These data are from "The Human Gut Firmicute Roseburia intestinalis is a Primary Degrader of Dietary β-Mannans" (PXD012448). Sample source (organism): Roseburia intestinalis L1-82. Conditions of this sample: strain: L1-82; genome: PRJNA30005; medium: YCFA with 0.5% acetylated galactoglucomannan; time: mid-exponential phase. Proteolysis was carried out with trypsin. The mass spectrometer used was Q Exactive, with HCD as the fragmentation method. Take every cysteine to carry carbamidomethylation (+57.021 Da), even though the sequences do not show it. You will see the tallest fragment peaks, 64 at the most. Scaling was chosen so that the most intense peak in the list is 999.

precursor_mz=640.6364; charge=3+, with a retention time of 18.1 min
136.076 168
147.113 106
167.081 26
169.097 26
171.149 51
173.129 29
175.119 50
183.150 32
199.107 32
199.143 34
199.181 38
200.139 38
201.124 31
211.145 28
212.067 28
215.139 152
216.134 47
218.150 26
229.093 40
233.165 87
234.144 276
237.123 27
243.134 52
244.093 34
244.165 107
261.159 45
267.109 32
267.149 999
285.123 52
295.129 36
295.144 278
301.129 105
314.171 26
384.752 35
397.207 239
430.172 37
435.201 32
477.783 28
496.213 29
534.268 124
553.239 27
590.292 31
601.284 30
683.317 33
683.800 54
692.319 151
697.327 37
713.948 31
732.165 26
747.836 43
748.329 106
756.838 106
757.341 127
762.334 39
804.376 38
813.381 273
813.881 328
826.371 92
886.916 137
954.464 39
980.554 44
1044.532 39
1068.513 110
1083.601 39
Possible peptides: {"FFLENNSNKEYHYSK": 0.99}
Modified residues: none; Formula: C88H122N22O27; Precursor mass error: +1.2 ppm; Share of listed intensity explained: 80%; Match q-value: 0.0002; Protein: Bacterial Ig-like domain-containing protein (RIL182_02304, C7GC62); Location: 71-85; Measured neutral mass: 1918.887 Da; Order not fixed by the main ion series: N5-S7
Labelled peaks: 267.149 a2 | 813.881 y13^2+ M+1 | 295.144 b2 | 234.144 y2 | 813.381 y13^2+ | 397.207 y3 | 136.076 imm Y | 215.139 internal LE-CO | 692.319 y11^2+ | 886.916 y14^2+ | 757.341 y12^2+ M+1 | 534.268 y4 | 1068.513 y8 | 147.113 y1 | 748.329 b6-NH3 | 756.838 y12^2+ | 301.129 internal YH | 826.371 y6 | 233.165 internal FL-CO | 683.800 y11-NH3^2+ | 243.134 internal LE | 216.134 y2-H2O | 261.159 internal FL | 747.836 y12-H2O^2+ | 229.093 internal NN | 954.464 y7 | 804.376 y13-H2O^2+ | 697.327 y5 | 430.172 internal EYH | 244.093 internal EN | 683.317 y11-H2O^2+ | 199.107 y3^2+